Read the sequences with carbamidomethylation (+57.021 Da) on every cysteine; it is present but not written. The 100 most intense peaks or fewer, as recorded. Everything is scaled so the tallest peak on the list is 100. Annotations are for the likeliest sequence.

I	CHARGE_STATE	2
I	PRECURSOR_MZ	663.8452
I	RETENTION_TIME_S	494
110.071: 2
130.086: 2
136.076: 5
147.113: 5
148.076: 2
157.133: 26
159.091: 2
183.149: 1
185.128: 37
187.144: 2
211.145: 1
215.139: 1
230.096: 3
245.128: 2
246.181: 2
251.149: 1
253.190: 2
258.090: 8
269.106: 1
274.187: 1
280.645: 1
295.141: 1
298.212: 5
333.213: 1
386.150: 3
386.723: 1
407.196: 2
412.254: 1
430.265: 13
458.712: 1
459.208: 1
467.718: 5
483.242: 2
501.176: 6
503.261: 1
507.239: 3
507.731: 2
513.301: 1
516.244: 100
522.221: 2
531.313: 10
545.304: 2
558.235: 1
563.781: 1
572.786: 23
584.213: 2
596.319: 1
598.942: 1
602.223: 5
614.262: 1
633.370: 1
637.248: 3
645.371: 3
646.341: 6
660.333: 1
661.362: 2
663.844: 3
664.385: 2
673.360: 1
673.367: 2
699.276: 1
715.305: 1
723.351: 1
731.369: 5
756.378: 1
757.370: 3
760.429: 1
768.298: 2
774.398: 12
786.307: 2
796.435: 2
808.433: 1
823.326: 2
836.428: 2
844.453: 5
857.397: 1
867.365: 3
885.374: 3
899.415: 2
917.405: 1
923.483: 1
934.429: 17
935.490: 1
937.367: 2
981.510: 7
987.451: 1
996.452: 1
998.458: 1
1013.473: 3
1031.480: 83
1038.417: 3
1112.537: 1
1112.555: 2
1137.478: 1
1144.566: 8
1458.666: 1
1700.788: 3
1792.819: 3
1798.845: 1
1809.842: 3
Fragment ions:
y2 +VR 274.187
y5 +AAE 545.304
y6 +D 660.333
y7 +A 731.369
y8 +L 844.453
y9 +H 981.510
y10 +M 1112.555
b2 +TL 215.139
b4 +MH 483.242
b5 +L 596.319
a2 187.144
precursor 2+ 663.844
immonium H 110.071
Sequences that fit: {"TLMHLADAAEVR": 0.90}
Modified residues: none
Elemental formula: C56H95N17O18S
Calculated monoisotopic mass: 1325.6762 Da
Matched intensity: 6%
Observed mass: 1325.676 Da
Residues whose order the peaks leave open: T1-L2, A8-E10, V11-R12

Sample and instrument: Peptides were generated by digestion with trypsin. The mass spectrometer was Orbitrap Fusion Lumos.